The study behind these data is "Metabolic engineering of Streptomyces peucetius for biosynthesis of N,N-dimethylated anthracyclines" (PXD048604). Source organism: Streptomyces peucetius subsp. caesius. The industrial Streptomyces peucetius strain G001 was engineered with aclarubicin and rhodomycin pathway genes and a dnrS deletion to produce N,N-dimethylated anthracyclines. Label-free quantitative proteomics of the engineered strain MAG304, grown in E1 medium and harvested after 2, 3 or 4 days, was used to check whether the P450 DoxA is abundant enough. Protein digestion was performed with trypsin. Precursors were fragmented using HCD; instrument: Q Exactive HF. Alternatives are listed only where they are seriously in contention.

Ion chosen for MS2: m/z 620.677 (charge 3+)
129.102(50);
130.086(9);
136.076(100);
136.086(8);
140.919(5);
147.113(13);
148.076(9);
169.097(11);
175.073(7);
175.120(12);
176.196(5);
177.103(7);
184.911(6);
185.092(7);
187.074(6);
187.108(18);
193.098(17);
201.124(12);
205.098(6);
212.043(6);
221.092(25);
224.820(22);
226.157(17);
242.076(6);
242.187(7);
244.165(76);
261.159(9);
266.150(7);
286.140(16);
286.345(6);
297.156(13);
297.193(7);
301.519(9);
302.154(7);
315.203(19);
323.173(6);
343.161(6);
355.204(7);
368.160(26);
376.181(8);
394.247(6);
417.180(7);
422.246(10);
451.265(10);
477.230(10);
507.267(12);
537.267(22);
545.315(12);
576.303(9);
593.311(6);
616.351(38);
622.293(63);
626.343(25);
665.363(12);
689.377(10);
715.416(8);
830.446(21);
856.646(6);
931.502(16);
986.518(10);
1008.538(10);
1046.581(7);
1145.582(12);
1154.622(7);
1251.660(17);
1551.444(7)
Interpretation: YGFIKPPAGVDVAMVAPK (confidence 99%)
Molecular formula: C88H138N20O22S
Calculated monoisotopic mass: 1859.0015 Da
Share of listed intensity explained: 67%
Protein: Ketol-acid reductoisomerase (NADP(+)) (ilvC, A0ABY6IF96)
Protein's organism: Streptomyces peucetius
Neutral mass: 1859.009 Da
Ions assigned:
- y1-H2O, 129.102
- y1-NH3, 130.086
- Imm-Y, 136.076
- y1, 147.113
- int. PA, 169.097
- int. GF-CO, 177.103
- a2, 193.098
- int. GF, 205.098
- b2, 221.092
- y2-H2O, 226.157
- int. IK, 242.187
- y2, 244.165
- int. FI, 261.159
- int. PPA, 266.150
- int. DVA, 286.140
- y3-H2O, 297.193
- int. VAM, 302.154
- y3, 315.203
- int. PPAG, 323.173
- int. AGVD, 343.161
- b3, 368.160
- int. KPPA, 394.247
- int. DVAM, 417.180
- b10-NH3++, 507.267
- int. PPAGVD, 537.267
- y5, 545.315
- y6, 616.351
- y13++, 626.343
- b6-NH3, 689.377
- y7, 715.416
- y8, 830.446
- b9, 931.502
- y10, 986.518
- b11, 1145.582
- y12, 1154.622
- y13, 1251.660